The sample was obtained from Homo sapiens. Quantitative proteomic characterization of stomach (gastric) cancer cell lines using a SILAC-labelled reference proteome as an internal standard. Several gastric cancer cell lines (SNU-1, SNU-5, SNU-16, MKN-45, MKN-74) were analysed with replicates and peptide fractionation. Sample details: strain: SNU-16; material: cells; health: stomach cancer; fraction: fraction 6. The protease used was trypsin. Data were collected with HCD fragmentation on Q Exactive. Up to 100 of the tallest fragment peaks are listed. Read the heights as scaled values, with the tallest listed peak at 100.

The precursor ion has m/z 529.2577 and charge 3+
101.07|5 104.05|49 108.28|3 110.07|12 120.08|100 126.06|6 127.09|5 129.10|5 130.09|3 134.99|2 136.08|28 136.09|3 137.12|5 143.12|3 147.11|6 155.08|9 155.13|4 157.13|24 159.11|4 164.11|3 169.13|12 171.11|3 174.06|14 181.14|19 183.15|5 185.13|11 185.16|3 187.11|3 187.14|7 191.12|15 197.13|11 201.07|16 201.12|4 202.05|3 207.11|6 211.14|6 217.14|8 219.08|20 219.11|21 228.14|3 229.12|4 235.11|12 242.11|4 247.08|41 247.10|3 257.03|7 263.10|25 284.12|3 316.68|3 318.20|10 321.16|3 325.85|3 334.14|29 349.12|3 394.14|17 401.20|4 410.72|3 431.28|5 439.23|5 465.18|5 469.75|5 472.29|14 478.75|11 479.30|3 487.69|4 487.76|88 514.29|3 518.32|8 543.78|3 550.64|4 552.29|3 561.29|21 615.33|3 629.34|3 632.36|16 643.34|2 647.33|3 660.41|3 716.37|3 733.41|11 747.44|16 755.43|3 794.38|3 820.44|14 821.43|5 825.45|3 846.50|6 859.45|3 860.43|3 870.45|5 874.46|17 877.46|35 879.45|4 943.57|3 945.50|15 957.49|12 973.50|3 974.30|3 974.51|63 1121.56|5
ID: MDFAFPGSTNSLHR(+6.02)
Probability: 0.99
Not ruled out: n/a
Modifications: a heavy SILAC label on R14
Intensity explained: 64%
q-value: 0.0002
Protein: Integrin beta-4 (ITGB4, P16144)
Residues: 1447-1460
Precursor neutral mass: 1584.751 Da
Order not shown by the fragments: M1-D2
Fragment ions: 181.14: y1 +R(+6.02), 318.20: y2 +H, 431.28: y3 +L, 518.32: y4 +S, 632.36: y5 +N, 316.68: y5++, 733.41: y6 +T, 820.44: y7 +S, 410.72: y7++, 877.46: y8 +G, 439.23: y8++, 974.51: y9 +P, 487.76: y9++, 561.29: y10++ +F, 247.08: b2 +MD, 394.14: b3 +F, 465.18: b4 +A, 164.11: y1-NH3, 615.33: y5-NH3, 859.45: y8-H2O, 860.43: y8-NH3, 957.49: y9-NH3, 552.29: y10-H2O++, 219.08: a2, 127.09: PG-CO internal, 155.08: PG internal, 191.12: FA-CO internal, 201.12: SL internal, 219.11: FA internal, 235.11: DF-CO internal, 242.11: PGS internal, 263.10: DF internal, 334.14: DFA internal, 104.05: imm(M), 110.07: imm(H), 120.08: imm(F)